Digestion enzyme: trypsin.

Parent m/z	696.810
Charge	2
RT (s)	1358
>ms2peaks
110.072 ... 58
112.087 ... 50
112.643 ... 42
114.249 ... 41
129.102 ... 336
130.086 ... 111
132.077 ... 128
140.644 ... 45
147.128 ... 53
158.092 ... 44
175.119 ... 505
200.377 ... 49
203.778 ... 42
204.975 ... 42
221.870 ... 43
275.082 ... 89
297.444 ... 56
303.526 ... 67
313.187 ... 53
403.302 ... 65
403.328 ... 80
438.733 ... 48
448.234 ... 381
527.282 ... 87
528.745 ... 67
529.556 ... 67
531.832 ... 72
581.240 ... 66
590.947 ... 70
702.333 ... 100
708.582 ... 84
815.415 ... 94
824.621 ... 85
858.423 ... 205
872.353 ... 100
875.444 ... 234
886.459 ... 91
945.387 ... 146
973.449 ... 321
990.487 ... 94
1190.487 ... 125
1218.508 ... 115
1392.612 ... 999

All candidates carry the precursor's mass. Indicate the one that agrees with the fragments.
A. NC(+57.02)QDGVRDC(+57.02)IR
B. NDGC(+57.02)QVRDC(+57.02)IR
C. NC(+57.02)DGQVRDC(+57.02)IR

Candidate A: NC(+57.02)QDGVRDC(+57.02)IR.

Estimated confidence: high
Peak identities:
175.12	y1
448.23	y3
875.44	y7
990.49	y8
275.08	b2
945.39	b8
1218.51	b10
158.09	y1-NH3
702.33	y5-NH3
858.42	y7-NH3
973.45	y8-NH3
1392.61	prec
112.09	imm(R-NH3)